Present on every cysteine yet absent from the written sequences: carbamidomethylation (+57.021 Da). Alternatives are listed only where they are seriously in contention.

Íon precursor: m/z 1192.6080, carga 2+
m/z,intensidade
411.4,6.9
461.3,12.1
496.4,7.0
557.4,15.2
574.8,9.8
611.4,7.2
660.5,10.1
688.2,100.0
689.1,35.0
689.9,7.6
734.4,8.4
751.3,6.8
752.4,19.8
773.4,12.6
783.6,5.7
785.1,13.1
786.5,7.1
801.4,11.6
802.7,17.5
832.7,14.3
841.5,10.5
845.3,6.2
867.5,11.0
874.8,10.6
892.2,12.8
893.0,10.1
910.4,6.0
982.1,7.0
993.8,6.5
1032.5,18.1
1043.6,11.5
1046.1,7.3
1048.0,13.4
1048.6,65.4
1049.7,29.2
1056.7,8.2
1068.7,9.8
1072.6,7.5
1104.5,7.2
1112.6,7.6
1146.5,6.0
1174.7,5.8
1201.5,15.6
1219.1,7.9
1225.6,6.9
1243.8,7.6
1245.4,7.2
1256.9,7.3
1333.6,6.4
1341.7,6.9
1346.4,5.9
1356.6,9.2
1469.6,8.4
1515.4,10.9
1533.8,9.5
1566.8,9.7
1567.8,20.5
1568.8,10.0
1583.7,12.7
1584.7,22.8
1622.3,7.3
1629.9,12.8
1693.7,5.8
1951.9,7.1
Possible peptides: {"(pyro)-QLAFNMLPLLPDSEGSVREER": 0.90}
Modified residues: cyclisation to pyroglutamate on the N-terminus
Formula: C104H166N28O34S
Monoisotopic mass: 2383.1842 Da
Share of listed intensity explained: 38%
Protein: USG-1 protein (usg, P08390)
Position in protein: 194-214
Organism: Escherichia coli
Stretches of unproven order: Q1-N5, M6-L7, P8-D12, S13-E14, G15-R18, E19-R21
Assignments: y7 = 832.7; y9 +SE = 1048.6; y14 = 1583.7; b5 = 557.4; b7 +ML = 801.4; b18 = 1951.9; y10-17 = 1146.5; y12-17 = 1356.6; y13-17 = 1469.6; y14-17 = 1566.8; a6 = 660.5; a7 = 773.4; b6 or y5 = 688.2; y9 isotope = 1049.7

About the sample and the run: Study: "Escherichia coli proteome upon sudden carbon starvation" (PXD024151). This one is from Escherichia coli. Proteins were subjected to digestion with trypsin. The peptide ions were fragmented by CID; the mass spectrometer was LTQ Orbitrap Elite. Fragment tolerance: 0.5 m/z.